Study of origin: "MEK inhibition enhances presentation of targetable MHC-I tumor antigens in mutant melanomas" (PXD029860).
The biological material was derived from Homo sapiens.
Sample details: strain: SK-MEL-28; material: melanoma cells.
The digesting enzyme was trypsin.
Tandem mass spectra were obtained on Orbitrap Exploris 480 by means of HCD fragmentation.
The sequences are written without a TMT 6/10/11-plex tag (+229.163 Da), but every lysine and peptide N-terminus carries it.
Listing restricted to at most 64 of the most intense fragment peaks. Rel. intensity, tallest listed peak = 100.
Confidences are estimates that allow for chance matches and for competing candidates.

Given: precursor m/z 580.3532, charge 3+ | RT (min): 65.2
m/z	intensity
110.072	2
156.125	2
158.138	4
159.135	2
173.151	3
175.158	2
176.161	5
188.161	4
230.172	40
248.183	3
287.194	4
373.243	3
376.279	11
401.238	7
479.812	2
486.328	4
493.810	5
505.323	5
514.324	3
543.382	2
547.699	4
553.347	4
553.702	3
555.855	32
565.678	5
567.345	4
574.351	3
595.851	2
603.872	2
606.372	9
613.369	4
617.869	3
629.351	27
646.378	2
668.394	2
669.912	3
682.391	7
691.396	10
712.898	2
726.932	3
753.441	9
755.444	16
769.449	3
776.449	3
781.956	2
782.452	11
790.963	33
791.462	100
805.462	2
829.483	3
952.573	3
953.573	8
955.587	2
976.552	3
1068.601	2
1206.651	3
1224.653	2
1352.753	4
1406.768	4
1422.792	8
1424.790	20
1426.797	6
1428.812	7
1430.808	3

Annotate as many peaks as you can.
intact tag (230.172) | y5++ (555.855) | b4 (629.351) | y1 (376.279) | y4 (753.441) | y3 (606.372) | b2 (401.238) | b8++ (682.391) | y2 (505.323) | b5++ (493.810) | a3 (486.328) | b6++ (567.345) | y6++ (613.369) | b1 (287.194) | precursor-H2O+++ (574.351) | b3 (514.324) | y8++ (726.932) | y7++ (669.912) | b7++ (617.869) | a2 (373.243)

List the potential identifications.
GNIDKFTEK [high, 99%]

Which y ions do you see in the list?
y1, y2, y3, y4, y5, y6, y7 and y8.